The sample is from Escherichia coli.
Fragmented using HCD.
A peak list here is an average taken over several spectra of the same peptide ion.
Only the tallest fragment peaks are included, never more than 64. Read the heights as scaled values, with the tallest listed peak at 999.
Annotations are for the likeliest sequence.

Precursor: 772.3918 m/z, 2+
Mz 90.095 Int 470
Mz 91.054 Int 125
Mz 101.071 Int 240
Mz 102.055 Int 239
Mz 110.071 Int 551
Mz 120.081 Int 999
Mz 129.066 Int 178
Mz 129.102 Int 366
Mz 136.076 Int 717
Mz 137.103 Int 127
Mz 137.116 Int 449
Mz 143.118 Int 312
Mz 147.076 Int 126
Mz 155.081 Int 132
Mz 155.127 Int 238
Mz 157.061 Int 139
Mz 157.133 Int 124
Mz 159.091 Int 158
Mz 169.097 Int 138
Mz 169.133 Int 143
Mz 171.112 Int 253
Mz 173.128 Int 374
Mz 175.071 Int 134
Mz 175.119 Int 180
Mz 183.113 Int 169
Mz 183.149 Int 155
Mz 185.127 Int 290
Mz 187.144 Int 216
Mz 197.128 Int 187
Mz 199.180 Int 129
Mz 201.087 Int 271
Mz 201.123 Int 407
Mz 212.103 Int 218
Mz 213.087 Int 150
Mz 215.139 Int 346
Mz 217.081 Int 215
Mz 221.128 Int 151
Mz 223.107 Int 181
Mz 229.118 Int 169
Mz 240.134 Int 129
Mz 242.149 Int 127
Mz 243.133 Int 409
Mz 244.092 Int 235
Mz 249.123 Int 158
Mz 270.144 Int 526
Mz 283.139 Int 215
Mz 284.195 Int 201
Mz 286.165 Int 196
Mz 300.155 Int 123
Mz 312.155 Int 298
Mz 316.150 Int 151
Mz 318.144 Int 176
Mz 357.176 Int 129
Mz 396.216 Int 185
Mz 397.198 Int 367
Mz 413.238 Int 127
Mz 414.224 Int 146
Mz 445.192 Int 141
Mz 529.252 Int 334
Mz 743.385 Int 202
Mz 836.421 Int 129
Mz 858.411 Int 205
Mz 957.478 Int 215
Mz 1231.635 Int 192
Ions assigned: 155.127 (y1), 286.165 (y2), 414.224 (y3), 529.252 (y4), 743.385 (y6), 858.411 (y7), 957.478 (y8), 175.071 (b2), 137.116 (y1-H2O), 396.216 (y3-H2O), 397.198 (y3-NH3), 157.061 (b2-H2O), 270.144 (b3-H2O), 147.076 (a2), 101.071 (Imm-Q), 102.055 (Imm-E)
Suggested sequence: SSLEAVVDTLDQMK(+8.01) (confidence 0.99)
Mods: a heavy SILAC label on K14; Molecular formula: C58[13C]6H110N14[15N]2O25S; Source protein: Peptide chain release factor RF2 (prfB, P07012); Order not shown by the fragments: L3-V6, T9-L10